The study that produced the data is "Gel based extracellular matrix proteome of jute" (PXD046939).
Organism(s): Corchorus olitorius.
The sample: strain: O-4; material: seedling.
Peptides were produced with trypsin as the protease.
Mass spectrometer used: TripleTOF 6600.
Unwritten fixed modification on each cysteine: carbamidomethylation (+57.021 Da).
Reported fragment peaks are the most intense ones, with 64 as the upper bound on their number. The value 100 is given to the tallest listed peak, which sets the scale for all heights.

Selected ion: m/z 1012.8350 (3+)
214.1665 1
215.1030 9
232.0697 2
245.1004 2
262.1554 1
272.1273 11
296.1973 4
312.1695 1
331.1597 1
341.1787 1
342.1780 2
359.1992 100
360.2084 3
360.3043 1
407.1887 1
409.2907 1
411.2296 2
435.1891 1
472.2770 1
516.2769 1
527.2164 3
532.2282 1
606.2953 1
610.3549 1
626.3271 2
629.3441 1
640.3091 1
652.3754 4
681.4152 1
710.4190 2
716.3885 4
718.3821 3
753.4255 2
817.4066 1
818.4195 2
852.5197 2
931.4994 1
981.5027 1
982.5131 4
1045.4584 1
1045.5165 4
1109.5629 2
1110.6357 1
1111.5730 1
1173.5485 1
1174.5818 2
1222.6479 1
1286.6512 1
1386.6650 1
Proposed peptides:
#1 DVGYPVVLGSGVAAACAYLQNNTPM(ox)IPSR | highly likely
Chemical formula: C132H210N36O42S2 | Mass error: -0.4 ppm | Backbone bonds with an ion: 13 of 28 | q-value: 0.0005 | From protein: alanine--glyoxylate transaminase (COLO4_07229, A0A1R3KKE6) | Location: 372-400 | Species: Corchorus olitorius
Peak annotations: 215.10 -> b2; 245.10 -> internal PM(ox); 262.16 -> y2; 272.13 -> b3; 296.20 -> internal PVV; 342.18 -> y3-NH3; 359.20 -> y3; 360.21 -> y3 isotope; 407.19 -> a4; 435.19 -> b4; 472.28 -> y4; 532.23 -> b5; 652.38 -> y6-CH4SO; 716.39 -> y6; 753.43 -> y7-CH4SO; 817.41 -> y7; 931.50 -> y8; 981.50 -> y9-CH4SO; 1045.52 -> y9; 1109.56 -> y10-CH4SO; 1173.55 -> y10; 1222.65 -> y11-CH4SO; 1286.65 -> y11